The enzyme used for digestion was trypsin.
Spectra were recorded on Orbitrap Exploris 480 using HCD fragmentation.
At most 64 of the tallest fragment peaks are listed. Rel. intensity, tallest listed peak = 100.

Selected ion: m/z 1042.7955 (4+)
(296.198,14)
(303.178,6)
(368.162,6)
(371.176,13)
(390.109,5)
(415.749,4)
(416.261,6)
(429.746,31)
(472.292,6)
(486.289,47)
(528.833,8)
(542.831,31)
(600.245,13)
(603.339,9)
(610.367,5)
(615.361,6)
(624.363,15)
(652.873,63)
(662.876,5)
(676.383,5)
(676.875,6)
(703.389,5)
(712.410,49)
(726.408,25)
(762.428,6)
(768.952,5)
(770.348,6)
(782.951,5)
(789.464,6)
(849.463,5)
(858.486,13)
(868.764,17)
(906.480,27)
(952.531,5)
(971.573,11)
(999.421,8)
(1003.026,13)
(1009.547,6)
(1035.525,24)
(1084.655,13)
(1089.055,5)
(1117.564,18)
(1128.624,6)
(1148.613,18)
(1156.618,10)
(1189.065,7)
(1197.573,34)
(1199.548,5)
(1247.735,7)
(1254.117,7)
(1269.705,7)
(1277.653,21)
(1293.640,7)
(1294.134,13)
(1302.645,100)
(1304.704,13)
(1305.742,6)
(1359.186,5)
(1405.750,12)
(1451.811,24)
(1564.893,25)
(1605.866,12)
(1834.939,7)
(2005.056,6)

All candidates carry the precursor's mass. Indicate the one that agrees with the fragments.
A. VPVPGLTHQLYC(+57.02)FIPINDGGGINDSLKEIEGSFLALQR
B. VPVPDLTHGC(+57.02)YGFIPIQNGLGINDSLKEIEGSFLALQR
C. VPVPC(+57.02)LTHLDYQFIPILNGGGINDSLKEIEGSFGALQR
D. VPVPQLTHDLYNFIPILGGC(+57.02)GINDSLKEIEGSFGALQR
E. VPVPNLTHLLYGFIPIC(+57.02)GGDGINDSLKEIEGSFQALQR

(E)

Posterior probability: 0.99
Identified fragments:
296.198 b3+
303.178 y2+
368.162 int YGF
371.176 int PIC(+57.02)
390.109 int C(+57.02)GGD
416.261 y3+
429.746 b8++
486.289 b9++
542.831 b10++
600.245 int PIC(+57.02)GGD
615.361 y5+
624.363 b11++
652.873 b12++
676.383 int PNLTHL
726.408 b13++
762.428 y6+
782.951 b14++
849.463 y7+
858.486 b8+
868.764 y24+++
906.480 y8+
971.573 b9+
1003.026 y18++
1035.525 y9+
1084.655 b10+
1089.055 y20++
1117.564 y21++
1148.613 y10+
1189.065 y22-NH3++
1197.573 y22++
1254.117 y23++
1277.653 y11+
1293.640 y24-H2O++
1294.134 y24-NH3++
1302.645 y24++
1359.186 y25++
1405.750 y12+
1451.811 b13+
1564.893 b14+
1605.866 y14+
1834.939 y16+
2005.056 y18+